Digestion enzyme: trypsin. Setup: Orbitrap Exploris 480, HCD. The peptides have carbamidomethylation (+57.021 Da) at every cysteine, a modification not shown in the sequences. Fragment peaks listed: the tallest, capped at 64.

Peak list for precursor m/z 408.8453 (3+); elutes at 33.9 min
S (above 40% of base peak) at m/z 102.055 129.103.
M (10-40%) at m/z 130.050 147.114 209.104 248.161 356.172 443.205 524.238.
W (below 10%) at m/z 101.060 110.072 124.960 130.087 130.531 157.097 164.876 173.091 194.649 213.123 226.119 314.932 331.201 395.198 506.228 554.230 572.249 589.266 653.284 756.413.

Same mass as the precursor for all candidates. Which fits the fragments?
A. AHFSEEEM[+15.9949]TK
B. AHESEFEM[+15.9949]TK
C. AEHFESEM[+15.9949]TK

A (AHFSEEEM[+15.9949]TK).

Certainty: very strong, 99%
Assigned peaks:
102.06 → imm E
110.07 → imm H
129.10 → y(1)-18
130.09 → y(1)-17
147.11 → y(1)
209.10 → b(2)
248.16 → y(2)
331.20 → y(3)-64
356.17 → b(3)
395.20 → y(3)
443.21 → b(4)
506.23 → y(4)-18
524.24 → y(4)
572.25 → b(5)
653.28 → y(5)